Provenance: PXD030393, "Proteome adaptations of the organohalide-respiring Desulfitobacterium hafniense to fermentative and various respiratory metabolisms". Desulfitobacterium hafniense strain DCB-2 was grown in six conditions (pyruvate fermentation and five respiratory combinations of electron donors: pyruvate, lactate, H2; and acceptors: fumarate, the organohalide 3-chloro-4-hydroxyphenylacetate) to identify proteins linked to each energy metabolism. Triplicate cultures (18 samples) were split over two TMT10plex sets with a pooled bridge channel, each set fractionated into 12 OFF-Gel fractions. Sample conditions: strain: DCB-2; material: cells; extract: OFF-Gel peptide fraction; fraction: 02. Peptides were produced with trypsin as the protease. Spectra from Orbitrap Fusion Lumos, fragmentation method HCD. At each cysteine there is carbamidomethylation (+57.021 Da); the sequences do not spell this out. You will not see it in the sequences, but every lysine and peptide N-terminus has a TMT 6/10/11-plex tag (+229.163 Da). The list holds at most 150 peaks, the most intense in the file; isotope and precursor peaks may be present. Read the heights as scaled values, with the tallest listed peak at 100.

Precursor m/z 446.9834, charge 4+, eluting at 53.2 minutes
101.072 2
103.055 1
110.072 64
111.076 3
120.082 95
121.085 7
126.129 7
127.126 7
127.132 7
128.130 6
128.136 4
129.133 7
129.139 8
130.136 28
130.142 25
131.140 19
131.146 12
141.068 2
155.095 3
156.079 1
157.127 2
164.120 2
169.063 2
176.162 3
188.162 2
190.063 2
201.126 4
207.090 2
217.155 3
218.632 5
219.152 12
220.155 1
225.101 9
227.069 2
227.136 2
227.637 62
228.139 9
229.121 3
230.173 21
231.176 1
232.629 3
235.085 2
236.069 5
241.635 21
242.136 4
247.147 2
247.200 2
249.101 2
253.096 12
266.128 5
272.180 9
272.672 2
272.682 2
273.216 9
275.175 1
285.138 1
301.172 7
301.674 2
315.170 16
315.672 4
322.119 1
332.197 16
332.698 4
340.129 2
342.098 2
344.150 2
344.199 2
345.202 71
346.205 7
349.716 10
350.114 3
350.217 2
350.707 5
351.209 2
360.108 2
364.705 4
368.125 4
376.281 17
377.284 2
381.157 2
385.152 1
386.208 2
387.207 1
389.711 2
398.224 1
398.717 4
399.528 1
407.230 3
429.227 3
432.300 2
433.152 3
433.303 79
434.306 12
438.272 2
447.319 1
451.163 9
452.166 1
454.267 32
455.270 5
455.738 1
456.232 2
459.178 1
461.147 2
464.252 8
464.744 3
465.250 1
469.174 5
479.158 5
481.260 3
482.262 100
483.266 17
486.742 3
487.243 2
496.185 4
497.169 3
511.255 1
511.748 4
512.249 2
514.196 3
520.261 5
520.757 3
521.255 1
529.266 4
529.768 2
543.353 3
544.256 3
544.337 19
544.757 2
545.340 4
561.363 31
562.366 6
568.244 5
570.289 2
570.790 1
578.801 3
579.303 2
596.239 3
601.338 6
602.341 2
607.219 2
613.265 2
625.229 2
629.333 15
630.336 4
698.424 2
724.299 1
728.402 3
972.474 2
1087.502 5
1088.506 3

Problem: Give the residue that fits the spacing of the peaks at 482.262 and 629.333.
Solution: Peak-to-peak difference 147.071; matches phenylalanine (F), residue mass 147.068.

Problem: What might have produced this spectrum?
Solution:
* DHFVEDDHQGK [99%]

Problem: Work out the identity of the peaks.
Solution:
376.28 y1
433.30 y2
217.16 y2++
561.36 y3
698.42 y4
349.72 y4++
407.23 y5++
464.74 y6++
529.27 y7++
578.80 y8++
345.20 b1
482.26 b2
241.64 b2++
629.33 b3
315.17 b3++
728.40 b4
364.71 b4++
429.23 b5++
972.47 b6
486.74 b6++
1087.50 b7
544.26 b7++
543.35 y3-H2O
544.34 y3-NH3
272.67 y3-NH3++
398.22 y5-H2O++
398.72 y5-NH3++
455.74 y6-H2O++
456.23 y6-NH3++
520.26 y7-H2O++
570.29 y8-NH3++
464.25 b2-H2O
232.63 b2-H2O++
454.27 a2
601.34 a3
201.13 int. VE-CO
219.15 int. FV-CO
225.10 int. DH-CO
229.12 int. VE
247.15 int. FV
253.10 int. DH
266.13 int. HQ
285.14 int. HF
342.10 int. EDD-H2O
344.15 int. VED
360.11 int. EDD
368.13 int. DDH
381.16 int. DHQ
459.18 int. VEDD
496.19 int. DDHQ
497.17 int. EDDH
101.07 imm. Q
110.07 imm. H
120.08 imm. F
230.17 intact tag
126.13 reporter
127.13 reporter
127.13 reporter
128.13 reporter
128.14 reporter
129.13 reporter
129.14 reporter
130.14 reporter
130.14 reporter
131.14 reporter
131.15 reporter
111.08 imm. H M+1
121.09 imm. F M+1
220.16 int. FV-CO M+1
231.18 intact tag M+1
242.14 b2++ M+1
315.67 b3++ M+1
346.21 b1 M+1
350.22 y4++ M+1
377.28 y1 M+1
434.31 y2 M+1
455.27 a2 M+1
465.25 y6++ M+1
483.27 b2 M+1
487.24 b6++ M+1
529.77 y7++ M+1
544.76 b7++ M+1
545.34 y3-NH3 M+1
562.37 y3 M+1
570.79 y8-NH3++ M+1
579.30 y8++ M+1
602.34 a3 M+1
630.34 b3 M+1
1088.51 b7 M+1

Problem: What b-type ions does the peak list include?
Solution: b1, b2, b3, b4, b5, b6 and b7.

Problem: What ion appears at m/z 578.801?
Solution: The peak at m/z 578.801 is assigned to y8++, which represents the last 8 residues (VEDDHQGK), charge 2+.

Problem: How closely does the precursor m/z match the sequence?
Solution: Theoretical m/z = 446.9797, thus error = +8.4 ppm.

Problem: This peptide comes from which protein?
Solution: 4Fe-4S ferredoxin iron-sulfur binding domain protein (Dhaf_4270, B8FUK5), residues 257 to 267.